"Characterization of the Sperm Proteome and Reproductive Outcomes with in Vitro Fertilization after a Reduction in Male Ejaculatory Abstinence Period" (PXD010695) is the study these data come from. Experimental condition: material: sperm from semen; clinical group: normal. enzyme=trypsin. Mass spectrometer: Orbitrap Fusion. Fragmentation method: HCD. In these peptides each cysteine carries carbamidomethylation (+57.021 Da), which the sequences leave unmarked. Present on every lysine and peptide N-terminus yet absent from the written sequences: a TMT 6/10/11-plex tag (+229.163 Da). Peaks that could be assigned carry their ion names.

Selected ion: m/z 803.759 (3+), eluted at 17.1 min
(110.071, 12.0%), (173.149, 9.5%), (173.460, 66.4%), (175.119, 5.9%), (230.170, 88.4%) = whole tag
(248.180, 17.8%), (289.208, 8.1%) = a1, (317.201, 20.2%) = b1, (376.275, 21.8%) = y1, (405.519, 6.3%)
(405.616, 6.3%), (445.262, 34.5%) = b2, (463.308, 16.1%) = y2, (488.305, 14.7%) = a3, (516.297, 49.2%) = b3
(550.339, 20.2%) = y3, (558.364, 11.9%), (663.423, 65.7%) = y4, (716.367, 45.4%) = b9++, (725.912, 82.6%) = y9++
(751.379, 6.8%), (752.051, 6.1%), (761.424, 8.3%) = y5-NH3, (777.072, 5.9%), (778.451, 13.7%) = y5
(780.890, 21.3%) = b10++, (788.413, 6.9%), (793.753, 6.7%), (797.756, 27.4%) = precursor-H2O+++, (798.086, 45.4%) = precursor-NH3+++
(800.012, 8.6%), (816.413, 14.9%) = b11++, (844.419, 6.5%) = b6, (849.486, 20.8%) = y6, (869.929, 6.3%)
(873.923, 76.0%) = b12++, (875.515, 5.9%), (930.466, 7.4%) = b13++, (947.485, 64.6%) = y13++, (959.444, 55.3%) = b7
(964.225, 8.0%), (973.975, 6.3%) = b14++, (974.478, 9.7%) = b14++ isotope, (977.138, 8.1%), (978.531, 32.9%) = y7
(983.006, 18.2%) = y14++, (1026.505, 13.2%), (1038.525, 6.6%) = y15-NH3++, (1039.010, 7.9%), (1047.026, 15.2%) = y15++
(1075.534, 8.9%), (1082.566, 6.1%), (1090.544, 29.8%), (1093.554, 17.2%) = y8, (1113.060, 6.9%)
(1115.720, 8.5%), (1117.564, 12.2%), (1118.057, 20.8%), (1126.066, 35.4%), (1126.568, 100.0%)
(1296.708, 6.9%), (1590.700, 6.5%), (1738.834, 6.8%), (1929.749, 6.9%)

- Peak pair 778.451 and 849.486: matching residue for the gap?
  Gap of 71.035 observed, consistent with residue mass 71.037 for alanine (A).

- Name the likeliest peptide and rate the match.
  SQAPCAN[Deamidated]KDEADLSSK, 99%